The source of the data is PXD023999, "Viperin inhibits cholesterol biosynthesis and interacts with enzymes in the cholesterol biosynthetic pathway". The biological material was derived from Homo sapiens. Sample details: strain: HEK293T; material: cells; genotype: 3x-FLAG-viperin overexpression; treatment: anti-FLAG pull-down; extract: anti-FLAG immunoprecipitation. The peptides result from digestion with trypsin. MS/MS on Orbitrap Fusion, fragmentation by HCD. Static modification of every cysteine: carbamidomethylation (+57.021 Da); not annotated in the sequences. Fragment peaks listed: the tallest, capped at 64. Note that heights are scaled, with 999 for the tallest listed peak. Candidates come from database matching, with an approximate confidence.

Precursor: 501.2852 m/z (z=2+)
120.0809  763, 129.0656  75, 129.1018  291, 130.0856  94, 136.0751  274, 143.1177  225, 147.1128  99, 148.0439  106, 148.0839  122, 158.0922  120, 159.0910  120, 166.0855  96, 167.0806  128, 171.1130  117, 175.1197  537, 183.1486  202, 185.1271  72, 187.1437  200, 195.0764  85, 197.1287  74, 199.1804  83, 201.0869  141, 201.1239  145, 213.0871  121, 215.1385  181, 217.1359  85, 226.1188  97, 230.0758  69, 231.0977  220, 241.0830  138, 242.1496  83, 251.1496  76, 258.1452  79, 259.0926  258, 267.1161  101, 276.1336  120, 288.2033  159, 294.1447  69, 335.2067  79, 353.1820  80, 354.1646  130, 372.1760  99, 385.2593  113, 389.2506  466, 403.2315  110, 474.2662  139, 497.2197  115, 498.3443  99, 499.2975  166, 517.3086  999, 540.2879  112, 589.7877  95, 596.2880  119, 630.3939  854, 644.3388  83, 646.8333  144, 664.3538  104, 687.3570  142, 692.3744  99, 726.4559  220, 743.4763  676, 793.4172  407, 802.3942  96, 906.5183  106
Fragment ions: {"y1+ +R": 175.1197, "y2+ +L": 288.2033, "y3+ +T": 389.2506, "y4+ +Q": 517.3086, "y5+ +L": 630.3939, "y6+ +L": 743.4763, "b2+ +EE": 259.0926, "b3+ +L": 372.1760, "y1-NH3+": 158.0922, "y4-H2O+": 499.2975, "y6-NH3+": 726.4559, "b2-H2O+": 241.0830, "b3-H2O+": 354.1646, "b5-NH3+": 596.2880, "a2+": 231.0977, "int TL-CO": 187.1437, "int TL-H2O": 197.1287, "int TL": 215.1385, "int LQ": 242.1496}
Top hit: EELLQTLR
ID confidence: very strong
Modified residues: none
Calculated mass: 1000.5553 Da
Mass error: +0.5 ppm
Share of listed intensity explained: 48%
Bonds covered: 6 of 7
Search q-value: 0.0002
From protein: Cytoplasmic tRNA 2-thiolation protein 2 (CTU2, Q2VPK5)
Species: Homo sapiens
Neutral mass: 1000.556 Da